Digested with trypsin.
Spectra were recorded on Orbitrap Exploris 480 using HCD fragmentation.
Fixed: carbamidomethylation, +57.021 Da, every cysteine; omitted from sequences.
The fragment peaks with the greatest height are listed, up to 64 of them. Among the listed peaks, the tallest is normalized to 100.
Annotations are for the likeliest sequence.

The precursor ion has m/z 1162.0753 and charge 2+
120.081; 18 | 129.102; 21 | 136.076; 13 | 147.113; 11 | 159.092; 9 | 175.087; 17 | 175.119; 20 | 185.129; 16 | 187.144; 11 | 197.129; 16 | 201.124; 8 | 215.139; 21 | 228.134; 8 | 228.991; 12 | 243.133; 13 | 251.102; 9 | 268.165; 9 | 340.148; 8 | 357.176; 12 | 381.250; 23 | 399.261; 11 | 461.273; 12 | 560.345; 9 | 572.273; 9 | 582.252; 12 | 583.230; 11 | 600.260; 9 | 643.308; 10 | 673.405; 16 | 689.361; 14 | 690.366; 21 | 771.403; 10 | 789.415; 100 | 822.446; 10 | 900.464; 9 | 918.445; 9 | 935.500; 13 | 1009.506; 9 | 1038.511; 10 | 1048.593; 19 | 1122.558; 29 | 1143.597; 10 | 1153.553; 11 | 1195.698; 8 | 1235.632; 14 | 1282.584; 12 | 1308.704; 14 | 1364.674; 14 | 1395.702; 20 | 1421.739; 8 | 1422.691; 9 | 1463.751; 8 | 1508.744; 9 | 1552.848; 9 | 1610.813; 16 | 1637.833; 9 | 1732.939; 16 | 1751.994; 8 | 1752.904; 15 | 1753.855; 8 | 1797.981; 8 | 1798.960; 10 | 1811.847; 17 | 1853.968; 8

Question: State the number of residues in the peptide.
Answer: Residue count: 21.

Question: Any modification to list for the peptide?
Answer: Modifications to report: none.

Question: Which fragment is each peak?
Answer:
120.081 immonium F
129.102 y_1-H2O
147.113 y_1
201.124 y_2-NH3
215.139 a_2
243.133 b_2
340.148 b_3-H2O
572.273 a_6
582.252 b_6-H2O
583.230 b_6-NH3
600.260 b_6
643.308 int(PPTEFA)
771.403 y_7-H2O
789.415 y_7
900.464 y_8-H2O
918.445 y_8
1122.558 y_10
1153.553 prec-NH3++
1235.632 y_11
1364.674 y_12
1463.751 y_13
1610.813 y_14

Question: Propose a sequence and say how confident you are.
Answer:
1) EIDANGIFVEIGFEPPTEFAK, secure
Probable second peptide in the scan: LALTISSELLEDTDFDVNTVK, 2+, precursor 1162.10. Ions: b_2 185.129, b_4 399.261, y_4 461.273, y_5 560.345, y_9 1038.511, y_11 1282.584, y_13 1508.744, y_16 1811.847